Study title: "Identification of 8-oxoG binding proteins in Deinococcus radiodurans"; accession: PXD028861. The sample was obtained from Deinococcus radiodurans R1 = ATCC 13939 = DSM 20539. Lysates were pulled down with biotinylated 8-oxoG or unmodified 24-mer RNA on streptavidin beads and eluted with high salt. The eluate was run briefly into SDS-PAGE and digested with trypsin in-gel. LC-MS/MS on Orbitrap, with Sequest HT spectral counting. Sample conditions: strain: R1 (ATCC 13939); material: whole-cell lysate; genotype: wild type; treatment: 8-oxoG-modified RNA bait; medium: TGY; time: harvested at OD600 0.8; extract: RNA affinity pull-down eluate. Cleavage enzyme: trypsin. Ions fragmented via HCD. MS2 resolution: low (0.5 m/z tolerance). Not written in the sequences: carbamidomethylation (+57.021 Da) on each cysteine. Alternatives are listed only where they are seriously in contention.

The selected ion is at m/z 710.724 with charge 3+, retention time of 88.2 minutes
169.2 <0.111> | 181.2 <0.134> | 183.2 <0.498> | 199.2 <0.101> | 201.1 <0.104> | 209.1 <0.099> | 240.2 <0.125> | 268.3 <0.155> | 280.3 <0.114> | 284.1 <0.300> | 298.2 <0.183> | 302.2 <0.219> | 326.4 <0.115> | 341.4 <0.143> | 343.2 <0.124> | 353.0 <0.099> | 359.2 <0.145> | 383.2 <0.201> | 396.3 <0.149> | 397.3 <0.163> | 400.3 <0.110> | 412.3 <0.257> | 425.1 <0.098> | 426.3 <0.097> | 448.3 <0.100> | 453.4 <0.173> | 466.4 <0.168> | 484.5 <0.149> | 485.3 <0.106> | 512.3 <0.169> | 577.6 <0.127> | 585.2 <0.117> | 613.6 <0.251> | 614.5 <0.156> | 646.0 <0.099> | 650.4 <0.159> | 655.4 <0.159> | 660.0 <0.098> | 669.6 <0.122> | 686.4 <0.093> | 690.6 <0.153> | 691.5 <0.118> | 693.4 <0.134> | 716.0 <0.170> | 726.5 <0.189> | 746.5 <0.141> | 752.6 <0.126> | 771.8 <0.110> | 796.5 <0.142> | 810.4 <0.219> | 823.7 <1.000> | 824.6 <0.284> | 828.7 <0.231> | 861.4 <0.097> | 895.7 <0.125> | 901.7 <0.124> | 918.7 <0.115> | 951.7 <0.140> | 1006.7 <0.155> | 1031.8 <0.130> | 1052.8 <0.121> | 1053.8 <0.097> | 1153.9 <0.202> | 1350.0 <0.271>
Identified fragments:
284.1 → b3-18
302.2 → b3
326.4 → y3-17
343.2 → y3
396.3 → y4-18
397.3 → y4-17
484.5 → a5
512.3 → b5
577.6 → y13^2+
613.6 → y7
726.5 → y8
810.4 → y18^2+
823.7 → y9
824.6 → y9 M+1
951.7 → y11
1052.8 → y12
1053.8 → y12 M+1
1153.9 → y13
1350.0 → y15
Peptide: [+42.0106]-TTGPIPTAPVTTGAPLGAAAAPR 98%
Formula: C94H156N26O30
Monoisotopic mass: 2129.1481 Da
Intensity explained: 40%
Protein match: Peptide ABC transporter, ATP-binding protein (DR_1567, Q9RU28)
Position in protein: 2-24
Order not fixed by the main ion series: T1-G3, P4-I5, P6-A8, P9-V10, G13-A14, G17-A20, A21-R23